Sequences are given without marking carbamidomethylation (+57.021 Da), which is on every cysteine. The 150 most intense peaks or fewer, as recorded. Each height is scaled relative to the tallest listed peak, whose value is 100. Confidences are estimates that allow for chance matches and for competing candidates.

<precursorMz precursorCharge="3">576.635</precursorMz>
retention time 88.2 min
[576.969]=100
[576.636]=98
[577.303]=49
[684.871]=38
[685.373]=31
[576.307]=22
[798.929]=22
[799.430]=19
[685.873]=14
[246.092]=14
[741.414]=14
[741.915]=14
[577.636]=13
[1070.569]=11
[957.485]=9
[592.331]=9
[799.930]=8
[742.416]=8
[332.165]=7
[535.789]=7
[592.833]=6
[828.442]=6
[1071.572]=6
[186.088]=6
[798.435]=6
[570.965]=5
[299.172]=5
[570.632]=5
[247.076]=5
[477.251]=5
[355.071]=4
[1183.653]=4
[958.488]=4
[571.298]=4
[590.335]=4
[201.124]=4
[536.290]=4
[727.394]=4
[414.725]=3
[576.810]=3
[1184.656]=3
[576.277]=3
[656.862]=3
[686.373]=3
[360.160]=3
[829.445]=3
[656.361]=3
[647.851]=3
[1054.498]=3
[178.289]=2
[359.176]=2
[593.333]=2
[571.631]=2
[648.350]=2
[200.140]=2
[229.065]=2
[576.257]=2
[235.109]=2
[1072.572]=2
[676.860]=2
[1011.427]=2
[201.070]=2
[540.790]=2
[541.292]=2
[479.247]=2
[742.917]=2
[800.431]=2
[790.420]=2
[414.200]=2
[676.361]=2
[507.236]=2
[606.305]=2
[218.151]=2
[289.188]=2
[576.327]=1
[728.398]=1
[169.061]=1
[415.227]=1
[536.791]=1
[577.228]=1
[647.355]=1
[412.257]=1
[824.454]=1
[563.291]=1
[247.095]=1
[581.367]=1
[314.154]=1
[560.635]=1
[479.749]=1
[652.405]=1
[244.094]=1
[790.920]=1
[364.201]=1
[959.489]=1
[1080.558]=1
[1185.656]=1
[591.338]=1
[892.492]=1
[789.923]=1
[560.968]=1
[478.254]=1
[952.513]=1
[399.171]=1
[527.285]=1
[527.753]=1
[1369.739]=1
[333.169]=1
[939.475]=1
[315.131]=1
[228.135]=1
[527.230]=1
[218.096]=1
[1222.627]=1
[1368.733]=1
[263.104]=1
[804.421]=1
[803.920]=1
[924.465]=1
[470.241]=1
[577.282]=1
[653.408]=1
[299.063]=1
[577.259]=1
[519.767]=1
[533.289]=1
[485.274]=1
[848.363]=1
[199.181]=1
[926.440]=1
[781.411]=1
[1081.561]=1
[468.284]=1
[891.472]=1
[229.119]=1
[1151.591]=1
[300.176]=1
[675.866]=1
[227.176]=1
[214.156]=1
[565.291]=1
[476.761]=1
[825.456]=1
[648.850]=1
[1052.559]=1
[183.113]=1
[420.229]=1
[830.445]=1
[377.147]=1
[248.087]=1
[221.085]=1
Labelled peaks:
y2 +AK: 218.15
y3 +A: 289.19
y4 +M: 420.23
y5 +G: 477.25
y6 +L: 590.34
y7 +H: 727.39
y7++: 364.20
y8 +T: 828.44
y8++: 414.73
y9 +E: 957.49
y9++: 479.25
y10 +L: 1070.57
y10++: 535.79
y11 +I: 1183.65
y11++: 592.33
y12++ +Q: 656.36
y13 +G: 1368.73
y13++: 684.87
y14++ +I: 741.41
y15++ +N(+0.98): 798.93
b2 +MN(+0.98): 247.08
b3 +I: 360.16
y2-H2O: 200.14
y2-NH3: 201.12
y9-H2O: 939.48
y9-H2O++: 470.24
y10-H2O: 1052.56
y12-H2O++: 647.36
y12-NH3++: 647.85
y13-H2O++: 675.87
y13-NH3++: 676.36
y15-H2O++: 789.92
y15-NH3++: 790.42
b2-H2O: 229.07
b4-H2O: 399.17
b5-H2O: 527.23
a3: 332.17
parent-H2O+++: 570.63
parent+++: 576.64
int. GQ: 186.09
int. IL-CO: 199.18
int. IL: 227.18
int. N(+0.98)I: 229.12
int. IGQ: 299.17
int. IGQI: 412.26
int. N(+0.98)IGQ: 414.20
int. IGQ isotope: 300.18
a3 isotope: 333.17
y8++ isotope: 415.23
y5 isotope: 478.25
y9++ isotope: 479.75
y10++ isotope: 536.29
y10++ 2nd isotope: 536.79
parent-H2O+++ isotope: 570.97
parent-H2O+++ 2nd isotope: 571.30
parent-H2O+++ 3rd isotope: 571.63
parent+++ isotope: 576.97
y6 isotope: 591.34
y11++ isotope: 592.83
y11++ 2nd isotope: 593.33
y12-NH3++ isotope: 648.35
y12-NH3++ 2nd isotope: 648.85
y12++ isotope: 656.86
y13-NH3++ isotope: 676.86
y13++ isotope: 685.37
y13++ 2nd isotope: 685.87
y13++ 3rd isotope: 686.37
y7 isotope: 728.40
y14++ isotope: 741.92
y14++ 2nd isotope: 742.42
y14++ 3rd isotope: 742.92
y15-NH3++ isotope: 790.92
y15++ isotope: 799.43
y15++ 2nd isotope: 799.93
y15++ 3rd isotope: 800.43
y8 isotope: 829.45
y8 2nd isotope: 830.45
y9 isotope: 958.49
y9 2nd isotope: 959.49
y10 isotope: 1071.57
y10 2nd isotope: 1072.57
y11 isotope: 1184.66
y11 2nd isotope: 1185.66
y13 isotope: 1369.74
Likeliest peptide: MN(+0.98)IGQILETHLGMAAK
Match confidence: 0.85
Alternatives: MNIGQILETHLGMAAK isolated at M+1 (0.15)
Calculated monoisotopic mass: 1726.8746 Da
Bonds covered: 14 of 15
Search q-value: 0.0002
Precursor neutral mass: 1726.883 Da
Stretches of unproven order: A15-K16

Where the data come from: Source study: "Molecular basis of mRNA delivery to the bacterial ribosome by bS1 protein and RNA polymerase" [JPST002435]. The material is from Escherichia coli. Sample details: fraction: peptide SEC fraction 9. Proteins were digested with trypsin. The peptide ions were fragmented by HCD; the mass spectrometer was Orbitrap Fusion Lumos.